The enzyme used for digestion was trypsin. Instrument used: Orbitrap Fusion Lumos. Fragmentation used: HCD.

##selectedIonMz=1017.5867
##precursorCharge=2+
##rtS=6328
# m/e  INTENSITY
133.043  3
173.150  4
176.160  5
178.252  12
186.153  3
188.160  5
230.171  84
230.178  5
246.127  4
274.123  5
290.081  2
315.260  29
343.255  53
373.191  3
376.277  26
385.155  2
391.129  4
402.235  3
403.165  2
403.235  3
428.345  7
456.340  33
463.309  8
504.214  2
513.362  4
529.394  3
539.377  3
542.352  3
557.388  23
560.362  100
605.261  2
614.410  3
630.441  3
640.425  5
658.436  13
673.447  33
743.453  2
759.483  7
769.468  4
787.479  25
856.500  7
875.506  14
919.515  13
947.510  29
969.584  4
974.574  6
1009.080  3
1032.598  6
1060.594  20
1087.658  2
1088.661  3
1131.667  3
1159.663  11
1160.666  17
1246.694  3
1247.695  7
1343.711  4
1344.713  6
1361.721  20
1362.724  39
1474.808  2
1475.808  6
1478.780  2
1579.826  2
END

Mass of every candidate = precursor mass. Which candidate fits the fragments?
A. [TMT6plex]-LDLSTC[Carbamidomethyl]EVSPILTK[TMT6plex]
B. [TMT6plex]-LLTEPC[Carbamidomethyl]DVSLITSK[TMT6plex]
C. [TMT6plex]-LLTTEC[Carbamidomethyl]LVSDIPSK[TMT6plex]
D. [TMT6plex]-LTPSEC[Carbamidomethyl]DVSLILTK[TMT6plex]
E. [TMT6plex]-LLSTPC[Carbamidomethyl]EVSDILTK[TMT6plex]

Chosen: C ([TMT6plex]-LLTTEC[Carbamidomethyl]LVSDIPSK[TMT6plex]). b and y ions that find a matching peak: 2 for A, 5 for B, 19 for C, 2 for D and 3 for E.

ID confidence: secure, 99%
Interpreted peaks:
imm. C(cam) 133.04
cleaved tag 230.17
C[Carbamidomethyl]L-CO internal 246.13
C[Carbamidomethyl]L internal 274.12
EC[Carbamidomethyl] internal 290.08
a1 315.26
b1 343.26
C[Carbamidomethyl]LV internal 373.19
y1 376.28
EC[Carbamidomethyl]L-H2O internal 385.16
TEC[Carbamidomethyl] internal 391.13
EC[Carbamidomethyl]L internal 403.17
a2 428.35
b2 456.34
y2 463.31
TEC[Carbamidomethyl]L internal 504.21
a3 529.39
b3-H2O 539.38
y3-H2O 542.35
b3 557.39
y3 560.36
a4 630.44
b4-H2O 640.43
b4 658.44
y4 673.45
a5 759.48
b5-H2O 769.47
b5 787.48
y6 875.51
a6 919.52
b6 947.51
y7 974.57
prec-NH3++ 1009.08
a7 1032.60
b7 1060.59
y8 1087.66
y8 13C 1088.66
a8 1131.67
b8 1159.66
b9 1246.69
y9 1247.70
b10-H2O 1343.71
b10-H2O 13C 1344.71
b10 1361.72
b11 1474.81